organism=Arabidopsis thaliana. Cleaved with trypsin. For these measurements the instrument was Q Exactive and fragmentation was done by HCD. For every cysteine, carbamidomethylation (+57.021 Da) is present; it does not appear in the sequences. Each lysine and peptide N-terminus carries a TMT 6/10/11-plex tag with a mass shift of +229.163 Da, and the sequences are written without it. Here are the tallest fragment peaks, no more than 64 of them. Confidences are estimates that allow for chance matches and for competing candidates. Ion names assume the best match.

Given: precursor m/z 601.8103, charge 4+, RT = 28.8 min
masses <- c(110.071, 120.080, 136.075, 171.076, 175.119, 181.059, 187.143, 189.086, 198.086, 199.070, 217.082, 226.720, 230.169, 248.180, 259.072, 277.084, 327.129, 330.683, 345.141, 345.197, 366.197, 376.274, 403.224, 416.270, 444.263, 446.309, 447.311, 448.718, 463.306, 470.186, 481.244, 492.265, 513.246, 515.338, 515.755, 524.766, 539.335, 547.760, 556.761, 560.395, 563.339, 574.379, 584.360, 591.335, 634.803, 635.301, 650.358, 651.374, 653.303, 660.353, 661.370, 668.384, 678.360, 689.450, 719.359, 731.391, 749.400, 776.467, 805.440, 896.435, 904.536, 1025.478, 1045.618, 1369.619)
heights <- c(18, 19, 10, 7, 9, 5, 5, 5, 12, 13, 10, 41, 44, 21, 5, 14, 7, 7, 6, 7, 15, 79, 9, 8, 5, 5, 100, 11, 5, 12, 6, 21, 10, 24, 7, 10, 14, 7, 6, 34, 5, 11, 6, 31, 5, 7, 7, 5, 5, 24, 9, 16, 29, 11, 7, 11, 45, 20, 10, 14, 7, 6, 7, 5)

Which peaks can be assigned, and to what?
376.27: y1 | 447.31: y2 | 560.40: y3 | 776.47: y5 | 904.54: y6 | 345.20: b1 | 492.27: b2 | 591.34: b3 | 678.36: b4 | 749.40: b5 | 896.44: b6 | 1025.48: b7 | 660.35: b4-H2O | 731.39: b5-H2O | 1369.62: b11-H2O | 563.34: a3 | 171.08: internal ST-H2O | 189.09: internal ST | 199.07: internal ES-H2O | 217.08: internal ES | 259.07: internal M(ox)E-H2O | 277.08: internal M(ox)E | 327.13: internal QSE-H2O | 345.14: internal QSE | 120.08: imm. F | 230.17: cleaved tag

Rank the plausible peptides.
DFVSAM(ox)ESSSTIQSEIAK, probability 0.99

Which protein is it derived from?
Serine hydroxymethyltransferase 1, mitochondrial (SHM1, Q9SZJ5), residues 474 to 491.

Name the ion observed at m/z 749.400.
m/z 749.400 represents b5, namely the first 5 residues (DFVSA), charge 1+.

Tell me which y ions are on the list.
y1, y2, y3, y5 and y6.

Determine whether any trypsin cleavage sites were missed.
None were missed.